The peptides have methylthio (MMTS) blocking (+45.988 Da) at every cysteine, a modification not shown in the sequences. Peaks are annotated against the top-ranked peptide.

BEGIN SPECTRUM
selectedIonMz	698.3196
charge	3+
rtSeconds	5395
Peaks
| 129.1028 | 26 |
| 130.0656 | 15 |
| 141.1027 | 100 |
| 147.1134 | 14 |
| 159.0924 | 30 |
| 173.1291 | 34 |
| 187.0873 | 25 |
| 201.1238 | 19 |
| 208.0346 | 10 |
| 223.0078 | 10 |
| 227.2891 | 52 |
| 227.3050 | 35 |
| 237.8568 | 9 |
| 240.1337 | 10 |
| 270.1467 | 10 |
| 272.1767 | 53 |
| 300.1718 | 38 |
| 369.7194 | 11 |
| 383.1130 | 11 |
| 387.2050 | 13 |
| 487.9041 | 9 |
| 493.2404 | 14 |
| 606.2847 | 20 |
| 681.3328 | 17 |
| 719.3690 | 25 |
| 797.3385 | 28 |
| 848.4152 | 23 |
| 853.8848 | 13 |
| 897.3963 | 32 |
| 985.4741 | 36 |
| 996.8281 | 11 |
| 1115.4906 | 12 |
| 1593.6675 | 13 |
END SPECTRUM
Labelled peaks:
* 129.1028 = y1-H2O
* 147.1134 = y1
* 159.0924 = immonium W
* 173.1291 = internal-SL-CO
* 201.1238 = internal-SL
* 272.1767 = a2
* 300.1718 = b2
* 387.2050 = b3
* 493.2404 = y9++
* 606.2847 = y6
* 719.3690 = y7
* 797.3385 = y15++
* 848.4152 = y8
* 853.8848 = y16++
* 897.3963 = y17++
* 985.4741 = y9
* 1593.6675 = y15
Sequences that fit:
1. LWSLSSGDCIHELSNSGNK [probable, 90%]
Modified residues: only the fixed ones
Chemical formula: C87H137N25O31S2
Precursor mass error: +0.8 ppm
Bond coverage: 8 of 18
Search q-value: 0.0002
Residues the ladder does not order: L1-W2, S5-I10, S14-N18

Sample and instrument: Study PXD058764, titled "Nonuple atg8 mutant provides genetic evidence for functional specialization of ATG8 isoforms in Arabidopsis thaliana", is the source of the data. Derived from Arabidopsis thaliana. Recorded for this sample: strain: Col-0; material: seedlings, 7-day-old; extract: streptavidin pull-down of biotinylated proteins, on-bead trypsin digest. For digestion, trypsin was used. Mass spectrometer Orbitrap Exploris 480, fragmentation HCD.